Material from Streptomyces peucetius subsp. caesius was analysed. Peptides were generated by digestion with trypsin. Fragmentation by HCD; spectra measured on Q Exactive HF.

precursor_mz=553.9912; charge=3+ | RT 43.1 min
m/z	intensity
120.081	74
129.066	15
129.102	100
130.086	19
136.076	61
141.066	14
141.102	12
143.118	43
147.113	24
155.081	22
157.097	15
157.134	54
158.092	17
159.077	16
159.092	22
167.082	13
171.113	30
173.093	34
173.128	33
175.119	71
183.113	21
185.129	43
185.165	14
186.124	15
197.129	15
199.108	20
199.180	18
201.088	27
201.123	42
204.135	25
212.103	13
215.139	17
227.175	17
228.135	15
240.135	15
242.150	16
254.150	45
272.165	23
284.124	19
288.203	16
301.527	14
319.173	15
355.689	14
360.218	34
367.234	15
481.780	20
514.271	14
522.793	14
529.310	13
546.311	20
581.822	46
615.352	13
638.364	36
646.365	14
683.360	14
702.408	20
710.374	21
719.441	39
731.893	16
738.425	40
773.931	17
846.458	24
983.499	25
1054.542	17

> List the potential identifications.
LASLLAEATAPPPRPR
Assignment confidence: almost certain

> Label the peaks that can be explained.
175.12 y1
719.44 y6
360.22 y6++
481.78 y9++
546.31 y10++
581.82 y11++
638.36 y12++
738.43 y14++
773.93 y15++
185.13 b2
272.17 b3
158.09 y1-NH3
702.41 y6-NH3
254.15 b3-H2O
367.23 b4-H2O
157.13 a2